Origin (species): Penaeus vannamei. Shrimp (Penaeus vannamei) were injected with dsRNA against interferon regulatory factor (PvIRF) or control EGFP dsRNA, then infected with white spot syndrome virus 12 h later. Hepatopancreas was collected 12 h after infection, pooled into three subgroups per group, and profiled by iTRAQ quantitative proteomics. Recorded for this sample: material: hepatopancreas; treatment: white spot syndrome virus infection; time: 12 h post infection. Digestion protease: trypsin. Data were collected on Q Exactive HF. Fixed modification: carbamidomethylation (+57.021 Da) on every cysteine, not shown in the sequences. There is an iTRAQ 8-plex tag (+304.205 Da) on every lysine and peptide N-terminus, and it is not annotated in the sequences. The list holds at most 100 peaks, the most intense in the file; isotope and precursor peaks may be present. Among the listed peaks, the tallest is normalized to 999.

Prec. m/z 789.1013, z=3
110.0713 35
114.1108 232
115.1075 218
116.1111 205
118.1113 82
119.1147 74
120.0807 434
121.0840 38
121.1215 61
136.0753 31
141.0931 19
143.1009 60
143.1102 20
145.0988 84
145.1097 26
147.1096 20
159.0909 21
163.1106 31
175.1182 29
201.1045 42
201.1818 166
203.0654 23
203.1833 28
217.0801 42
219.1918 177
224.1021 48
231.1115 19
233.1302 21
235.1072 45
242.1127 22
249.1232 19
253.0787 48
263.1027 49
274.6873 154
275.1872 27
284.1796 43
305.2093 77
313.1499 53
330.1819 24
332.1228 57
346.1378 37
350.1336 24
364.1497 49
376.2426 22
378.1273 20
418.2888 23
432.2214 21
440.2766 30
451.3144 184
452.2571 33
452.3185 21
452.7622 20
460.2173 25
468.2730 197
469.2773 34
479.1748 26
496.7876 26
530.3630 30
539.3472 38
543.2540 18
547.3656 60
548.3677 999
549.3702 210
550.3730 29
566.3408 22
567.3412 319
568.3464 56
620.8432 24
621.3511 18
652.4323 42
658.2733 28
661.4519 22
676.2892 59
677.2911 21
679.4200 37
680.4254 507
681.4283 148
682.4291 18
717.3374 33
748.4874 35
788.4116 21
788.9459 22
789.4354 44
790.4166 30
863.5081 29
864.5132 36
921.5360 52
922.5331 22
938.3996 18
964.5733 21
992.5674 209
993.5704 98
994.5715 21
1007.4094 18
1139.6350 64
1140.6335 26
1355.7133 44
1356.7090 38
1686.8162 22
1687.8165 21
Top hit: YVLPSGAFTDFDSIPK
ID confidence: very high, 99%
Modifications: only the fixed ones
Elemental formula: C97[13C]14H169N23[15N]2O31
Monoisotopic mass: 2364.2827 Da
Precursor mass error: -0.3 ppm
Explained intensity: 73%
Order not shown by the fragments: P4-S5, T9-D10
Matched peaks:
* 114.1108 = reporter
* 115.1075 = reporter
* 116.1111 = reporter
* 118.1113 = reporter
* 119.1147 = reporter
* 121.1215 = reporter
* 136.0753 = Y immonium
* 203.0654 = internal DS
* 217.0801 = internal TD
* 224.1021 = internal PSG-H2O
* 231.1115 = internal FT-H2O
* 235.1072 = internal DF-CO
* 242.1127 = internal PSG
* 249.1232 = internal FT
* 263.1027 = internal DF
* 274.6873 = y2(2+)
* 275.1872 = y2(2+) 13C
* 305.2093 = whole tag
* 313.1499 = internal PSGA
* 332.1228 = internal FDS-H2O
* 346.1378 = internal FTD-H2O
* 350.1336 = internal FDS
* 364.1497 = internal FTD
* 378.1273 = internal DFD
* 440.2766 = a1
* 451.3144 = y1
* 452.3185 = y1 13C
* 460.2173 = internal PSGAF
* 468.2730 = b1
* 469.2773 = b1 13C
* 479.1748 = internal TDFD
* 496.7876 = y6-H2O(2+)
* 539.3472 = a2
* 548.3677 = y2
* 549.3702 = y2 13C
* 550.3730 = y2 13C2
* 567.3412 = b2
* 568.3464 = b2 13C
* 652.4323 = a3
* 661.4519 = y3
* 680.4254 = b3
* 681.4283 = b3 13C
* 682.4291 = b3 13C2
* 748.4874 = y4
* 863.5081 = y5
* 864.5132 = b5
* 921.5360 = b6
* 922.5331 = b6 13C
* 964.5733 = a7
* 992.5674 = b7
* 993.5704 = b7 13C
* 994.5715 = b7 13C2
* 1139.6350 = b8
* 1140.6335 = b8 13C
* 1355.7133 = b10
* 1356.7090 = b10 13C
* 1686.8162 = b13-H2O
* 1687.8165 = b13-H2O 13C